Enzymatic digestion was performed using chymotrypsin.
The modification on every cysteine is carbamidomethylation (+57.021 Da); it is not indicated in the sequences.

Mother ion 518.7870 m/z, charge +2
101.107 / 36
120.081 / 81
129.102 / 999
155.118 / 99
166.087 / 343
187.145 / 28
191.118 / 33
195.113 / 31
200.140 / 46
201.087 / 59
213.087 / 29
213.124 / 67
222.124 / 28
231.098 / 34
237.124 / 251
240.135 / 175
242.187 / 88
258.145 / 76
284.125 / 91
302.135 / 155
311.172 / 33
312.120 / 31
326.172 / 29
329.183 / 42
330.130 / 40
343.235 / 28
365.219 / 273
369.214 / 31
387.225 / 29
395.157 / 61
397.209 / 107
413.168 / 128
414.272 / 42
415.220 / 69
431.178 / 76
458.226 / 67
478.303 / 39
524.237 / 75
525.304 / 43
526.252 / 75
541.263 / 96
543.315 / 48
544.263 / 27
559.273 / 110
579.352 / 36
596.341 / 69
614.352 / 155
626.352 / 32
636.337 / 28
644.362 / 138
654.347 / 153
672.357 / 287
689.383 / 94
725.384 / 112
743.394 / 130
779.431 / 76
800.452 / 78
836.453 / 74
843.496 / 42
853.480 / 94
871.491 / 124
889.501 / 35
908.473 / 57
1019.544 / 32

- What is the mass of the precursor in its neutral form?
  Result 1035.559 Da; calc: (m/z − 1.00728) × 2.

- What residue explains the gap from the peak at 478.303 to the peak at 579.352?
  Gap: 101.049 | Match: threonine (T) | Residue mass: 101.048

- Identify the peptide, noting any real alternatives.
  {"KEAETIKAF": "99%"}

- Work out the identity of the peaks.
  101.107 [a1], 120.081 [imm. F], 166.087 [y1], 200.140 [int. KA], 201.087 [int. EA], 213.087 [int. ET-H2O], 231.098 [int. ET], 237.124 [y2], 240.135 [b2-H2O], 242.187 [int. IK], 258.145 [b2], 284.125 [int. AET-H2O], 302.135 [int. AET], 311.172 [b3-H2O], 312.120 [int. EAE-H2O], 329.183 [b3], 330.130 [int. EAE], 343.235 [int. TIK], 365.219 [y3], 414.272 [int. TIKA], 415.220 [int. AETI], 431.178 [int. EAET], 458.226 [b4], 478.303 [y4], 541.263 [b5-H2O], 559.273 [b5], 579.352 [y5], 644.362 [a6], 654.347 [b6-H2O], 672.357 [b6], 779.431 [y7], 800.452 [b7], 843.496 [a8], 853.480 [b8-H2O], 871.491 [b8], 908.473 [y8]

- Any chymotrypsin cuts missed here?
  No site was missed.